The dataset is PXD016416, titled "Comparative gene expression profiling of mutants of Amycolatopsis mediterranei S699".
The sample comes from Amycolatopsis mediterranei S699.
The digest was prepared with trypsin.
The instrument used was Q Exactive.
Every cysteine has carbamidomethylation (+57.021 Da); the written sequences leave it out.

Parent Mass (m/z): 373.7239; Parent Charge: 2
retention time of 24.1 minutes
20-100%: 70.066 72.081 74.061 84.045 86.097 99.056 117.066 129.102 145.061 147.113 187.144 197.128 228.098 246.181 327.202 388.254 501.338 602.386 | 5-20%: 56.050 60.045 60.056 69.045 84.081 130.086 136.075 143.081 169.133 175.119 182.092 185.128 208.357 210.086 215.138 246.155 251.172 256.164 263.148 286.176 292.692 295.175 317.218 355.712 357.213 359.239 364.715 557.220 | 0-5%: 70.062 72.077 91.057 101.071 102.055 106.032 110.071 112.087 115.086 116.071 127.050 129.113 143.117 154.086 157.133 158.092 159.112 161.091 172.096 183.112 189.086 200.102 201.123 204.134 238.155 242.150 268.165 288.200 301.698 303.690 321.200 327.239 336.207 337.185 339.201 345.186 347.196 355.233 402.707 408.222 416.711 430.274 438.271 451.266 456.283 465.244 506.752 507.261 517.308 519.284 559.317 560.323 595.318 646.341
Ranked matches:
#1 GSTIAAVK [0.99]
Share of listed intensity explained: 65%; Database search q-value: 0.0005; Protein's organism: Amycolatopsis mediterranei; Precursor neutral mass: 745.433 Da
Interpreted peaks:
- y4, 388.25
- y5, 501.34
- y1, 147.11
- Imm-L/I, 86.10
- Imm-V, 72.08
- Imm-T, 74.06
- a2, 117.07
- internal-TI-CO, 187.14
- internal-TI-H2O, 197.13
- y6, 602.39
- y1-H2O, 129.10
- b2, 145.06
- y2, 246.18
- b3-H2O, 228.10
- y3, 317.22
- y1-NH3, 130.09
- Imm-K-NH3, 84.08
- y6-H2O 2+, 292.69
- internal-TIAA, 357.21
- internal-IAA, 256.16
- y5 2+, 251.17
- Imm-S, 60.05
- internal-TI, 215.14
- internal-AA, 143.08
- internal-TIA, 286.18
- prec-H2O 2+, 364.72
- internal-IA, 185.13
- b2-H2O, 127.05
- internal-AAV, 242.15
- internal-IAAV, 355.23
- y7-H2O 2+, 336.21
- internal-TIA-H2O, 268.17
- internal-ST, 189.09
- internal-ST-CO, 161.09
- internal-AA-CO, 115.09
- internal-IA-CO, 157.13
- y6 2+, 301.70